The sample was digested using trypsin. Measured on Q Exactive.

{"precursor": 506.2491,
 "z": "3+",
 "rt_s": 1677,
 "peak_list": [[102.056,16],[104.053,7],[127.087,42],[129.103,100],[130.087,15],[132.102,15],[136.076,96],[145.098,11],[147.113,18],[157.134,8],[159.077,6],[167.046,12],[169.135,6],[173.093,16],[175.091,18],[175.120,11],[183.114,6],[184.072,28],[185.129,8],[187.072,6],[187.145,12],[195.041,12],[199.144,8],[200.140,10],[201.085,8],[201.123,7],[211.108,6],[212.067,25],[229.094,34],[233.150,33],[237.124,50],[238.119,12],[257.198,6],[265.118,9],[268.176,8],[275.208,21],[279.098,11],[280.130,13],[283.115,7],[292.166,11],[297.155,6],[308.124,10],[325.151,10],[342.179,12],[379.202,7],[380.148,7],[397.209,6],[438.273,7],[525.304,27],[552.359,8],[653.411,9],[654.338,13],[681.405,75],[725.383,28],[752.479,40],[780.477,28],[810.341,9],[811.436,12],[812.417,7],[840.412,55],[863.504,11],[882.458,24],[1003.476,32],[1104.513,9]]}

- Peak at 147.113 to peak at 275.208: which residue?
  Between the peaks lies a gap of 128.095, matching lysine (K), for which the residue mass is 128.095.

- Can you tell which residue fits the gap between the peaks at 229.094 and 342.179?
  The separation is 113.085, consistent with leucine or isoleucine (L/I) at residue mass 113.084.

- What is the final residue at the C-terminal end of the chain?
  That is lysine (K).

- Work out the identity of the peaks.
  147.113: y1, 275.208: y2, 438.273: y3, 525.304: y4, 725.383: y6, 840.412: y7, 1003.476: y8, 1104.513: y9, 229.094: b2, 342.179: b3, 129.103: y1-H2O, 130.087: y1-NH3, 257.198: y2-H2O, 212.067: b2-NH3, 325.151: b3-NH3, 380.148: int. TYD, 102.056: Imm-E, 136.076: Imm-Y

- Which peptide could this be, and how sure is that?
  NNLATYDAESYKK
Posterior probability: 0.99

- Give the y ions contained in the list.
  y1, y2, y3, y4, y6, y7, y8 and y9.

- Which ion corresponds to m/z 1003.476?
  m/z 1003.476 corresponds to y8, i.e. the last 8 residues (YDAESYKK), charge 1+.

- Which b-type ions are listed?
  b2 and b3.

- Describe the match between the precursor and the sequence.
  By calculation the m/z is 506.2475, which means an error of +3.2 ppm.